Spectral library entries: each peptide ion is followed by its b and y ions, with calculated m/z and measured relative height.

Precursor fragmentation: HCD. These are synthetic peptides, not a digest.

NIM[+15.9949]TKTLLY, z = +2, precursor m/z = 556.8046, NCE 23
182.081[100] <y1>
228.134[33] <b2>
295.165[42] <y2>
375.170[8] <b3>
408.249[2] <y3>
409.726[19] <b7^2>
443.241[8] <y7^2>
466.268[35] <b8^2>
476.217[4] <b4>
499.783[12] <y8^2>
509.297[2] <y4>
604.312[4] <b5>
637.392[4] <y5>
705.360[8] <b6>
738.440[19] <y6>
818.444[69] <b7>
885.475[85] <y7>
931.528[60] <b8>

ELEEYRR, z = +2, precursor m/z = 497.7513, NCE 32
175.119[64] <y1>
243.134[25] <b2>
312.167[50] <y4^2>
331.220[3] <y2>
372.177[5] <b3>
376.688[20] <y5^2>
433.230[100] <y6^2>
494.283[15] <y3>
501.219[3] <b4>
623.326[10] <y4>
752.369[23] <y5>
820.384[28] <b6>
865.453[2] <y6>

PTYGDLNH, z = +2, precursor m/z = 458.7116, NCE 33
156.077[100] <y1>
199.108[31] <b2>
270.120[39] <y2>
362.171[2] <b3>
383.204[15] <y3>
498.231[8] <y4>
534.219[8] <b5>
555.252[38] <y5>
718.315[38] <y6>
819.363[41] <y7>

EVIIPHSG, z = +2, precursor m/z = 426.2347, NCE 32
163.071[1] <y2>
229.118[11] <b2>
300.130[41] <y3>
342.202[1] <b3>
397.183[100] <y4>
510.267[16] <y5>
623.351[5] <y6>

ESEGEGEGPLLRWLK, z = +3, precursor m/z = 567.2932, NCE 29
147.113[6] <y1>
217.082[5] <b2>
260.197[2] <y2>
446.276[1] <y3>
463.303[7] <y7^2>
491.813[39] <y8^2>
556.335[10] <y9^2>
584.846[100] <y10^2>
602.377[4] <y4>
649.367[17] <y11^2>
677.878[68] <y12^2>
715.461[3] <y5>
742.399[20] <y13^2>
785.915[8] <y14^2>
925.598[3] <y7>
982.620[5] <y8>

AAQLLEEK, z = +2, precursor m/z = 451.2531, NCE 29
143.081[71] <b2>
147.113[30] <y1>
259.645[5] <y4^2>
271.140[44] <b3>
276.155[48] <y2>
380.216[10] <y6^2>
384.224[9] <b4>
405.198[47] <y3>
518.282[86] <y4>
631.366[100] <y5>
759.425[50] <y6>
830.462[21] <y7>

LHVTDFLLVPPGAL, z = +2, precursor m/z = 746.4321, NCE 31
251.150[2] <b2>
350.219[3] <b3>
357.213[12] <y4>
454.266[100] <y5>
553.334[2] <y6>
566.293[2] <b5>
713.362[5] <b6>
826.446[10] <b7>
939.530[13] <b8>
1038.598[12] <b9>

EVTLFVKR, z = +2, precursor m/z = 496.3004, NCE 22
175.119[17] <y1>
229.118[44] <b2>
275.179[2] <y4^2>
303.214[14] <y2>
330.166[21] <b3>
331.721[7] <y5^2>
382.245[100] <y6^2>
402.282[26] <y3>
431.779[25] <y7^2>
443.250[7] <b4>
549.351[69] <y4>
590.318[4] <b5>
662.435[28] <y5>
689.387[3] <b6>
763.482[79] <y6>

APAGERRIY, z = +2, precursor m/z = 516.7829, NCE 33
169.097[90] <b2>
182.081[33] <y1>
240.134[23] <b3>
295.165[18] <y2>
304.187[51] <y4^2>
369.704[100] <b7^2>
426.198[28] <b5>
426.246[28] <b8^2>
432.738[13] <y7^2>
451.266[18] <y3>
481.264[79] <y8^2>
607.367[44] <y4>
864.469[18] <y7>

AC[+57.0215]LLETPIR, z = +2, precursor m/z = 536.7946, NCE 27
175.119[3] <y1>
232.075[86] <b2>
345.159[49] <b3>
385.256[14] <y3>
421.261[2] <y7^2>
458.243[8] <b4>
486.303[33] <y4>
501.276[12] <y8^2>
587.286[3] <b5>
615.346[67] <y5>
688.333[1] <b6>
728.430[89] <y6>
841.514[100] <y7>

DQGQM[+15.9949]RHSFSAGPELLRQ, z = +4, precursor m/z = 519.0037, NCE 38
147.076[51] <y1>
244.093[17] <b2>
303.178[27] <y2>
378.224[8] <y6^2>
416.262[78] <y3>
421.184[10] <b11^3>
435.188[8] <b7^2>
478.704[23] <b8^2>
529.346[100] <y4>
552.238[17] <b9^2>
595.754[27] <b10^2>
631.273[12] <b11^2>
658.388[44] <y5>
659.783[76] <b12^2>
772.831[9] <b14^2>

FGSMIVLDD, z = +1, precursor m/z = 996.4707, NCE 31
205.097[9] <b2>
249.072[14] <y2>
292.129[100] <b3>
362.156[16] <y3>
423.170[79] <b4>
461.224[10] <y4>
536.254[74] <b5>
635.322[34] <b6>
748.406[5] <b7>

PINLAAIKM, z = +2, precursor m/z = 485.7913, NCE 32
150.058[21] <y1>
211.144[57] <b2>
278.153[100] <y2>
325.187[95] <b3>
391.237[25] <y3>
438.271[44] <b4>
462.274[16] <y4>
509.308[41] <b5>
533.312[29] <y5>
580.345[79] <b6>
646.396[14] <y6>
760.439[94] <y7>
873.523[40] <y8>

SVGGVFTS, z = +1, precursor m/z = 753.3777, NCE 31
187.108[31] <b2>
207.098[20] <y2>
244.129[9] <b3>
301.151[100] <b4>
354.166[17] <y3>
400.219[51] <b5>
547.287[11] <b6>
567.277[6] <y6>
648.335[5] <b7>